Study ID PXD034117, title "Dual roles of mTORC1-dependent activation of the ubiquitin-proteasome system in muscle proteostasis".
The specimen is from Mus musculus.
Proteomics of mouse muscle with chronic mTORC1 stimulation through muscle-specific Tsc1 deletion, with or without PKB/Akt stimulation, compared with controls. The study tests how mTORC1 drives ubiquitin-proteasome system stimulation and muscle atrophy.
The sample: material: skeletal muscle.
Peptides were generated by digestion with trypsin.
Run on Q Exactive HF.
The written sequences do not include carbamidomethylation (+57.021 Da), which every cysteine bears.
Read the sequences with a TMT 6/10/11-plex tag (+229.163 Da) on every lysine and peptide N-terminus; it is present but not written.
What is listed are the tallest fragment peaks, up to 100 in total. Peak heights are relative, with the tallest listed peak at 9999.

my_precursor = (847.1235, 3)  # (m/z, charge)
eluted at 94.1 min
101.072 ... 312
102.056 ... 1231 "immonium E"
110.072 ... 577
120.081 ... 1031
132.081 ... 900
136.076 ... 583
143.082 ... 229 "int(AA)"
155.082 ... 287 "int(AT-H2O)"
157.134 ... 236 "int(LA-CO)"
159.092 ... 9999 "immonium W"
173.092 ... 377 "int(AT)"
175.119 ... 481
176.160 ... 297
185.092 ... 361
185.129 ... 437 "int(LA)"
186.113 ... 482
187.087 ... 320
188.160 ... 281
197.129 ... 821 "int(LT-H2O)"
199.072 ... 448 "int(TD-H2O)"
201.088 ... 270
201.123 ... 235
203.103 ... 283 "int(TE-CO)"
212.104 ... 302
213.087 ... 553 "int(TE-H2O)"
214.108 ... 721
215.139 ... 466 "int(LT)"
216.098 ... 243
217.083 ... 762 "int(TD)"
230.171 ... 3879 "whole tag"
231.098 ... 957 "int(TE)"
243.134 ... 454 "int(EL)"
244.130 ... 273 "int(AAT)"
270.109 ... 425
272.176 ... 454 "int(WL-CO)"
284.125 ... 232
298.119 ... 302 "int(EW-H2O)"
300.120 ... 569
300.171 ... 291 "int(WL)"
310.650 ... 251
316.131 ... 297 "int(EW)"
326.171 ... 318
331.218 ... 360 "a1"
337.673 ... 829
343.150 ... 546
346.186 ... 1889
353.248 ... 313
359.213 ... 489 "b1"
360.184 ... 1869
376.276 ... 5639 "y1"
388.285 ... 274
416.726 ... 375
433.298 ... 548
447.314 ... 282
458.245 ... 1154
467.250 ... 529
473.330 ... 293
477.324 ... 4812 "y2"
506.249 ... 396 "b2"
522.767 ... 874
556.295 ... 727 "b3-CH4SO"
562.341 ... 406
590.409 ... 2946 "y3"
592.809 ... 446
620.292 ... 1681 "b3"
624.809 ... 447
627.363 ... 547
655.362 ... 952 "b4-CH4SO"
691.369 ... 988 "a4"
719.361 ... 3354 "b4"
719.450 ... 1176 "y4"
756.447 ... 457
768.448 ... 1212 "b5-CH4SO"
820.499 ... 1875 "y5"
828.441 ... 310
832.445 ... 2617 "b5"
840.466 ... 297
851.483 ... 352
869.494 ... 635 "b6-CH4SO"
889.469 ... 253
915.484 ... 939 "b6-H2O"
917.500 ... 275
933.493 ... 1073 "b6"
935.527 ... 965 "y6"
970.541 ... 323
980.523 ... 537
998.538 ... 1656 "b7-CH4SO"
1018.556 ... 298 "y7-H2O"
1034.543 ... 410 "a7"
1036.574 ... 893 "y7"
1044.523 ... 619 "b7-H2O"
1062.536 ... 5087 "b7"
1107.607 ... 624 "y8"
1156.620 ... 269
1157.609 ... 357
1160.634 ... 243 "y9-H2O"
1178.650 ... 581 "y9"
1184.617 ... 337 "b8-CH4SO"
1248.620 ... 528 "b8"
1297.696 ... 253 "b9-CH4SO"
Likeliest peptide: EM[Oxidation]NVLTEWLAATDTELTK (very high)
Mods: oxidation on M2; Error: +7.6 ppm; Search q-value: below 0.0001; From protein: Dystrophin (Dmd, P11531); Location: 1581-1598; Organism: Mus musculus; Measured neutral mass: 2538.349 Da; Stretches of unproven order: none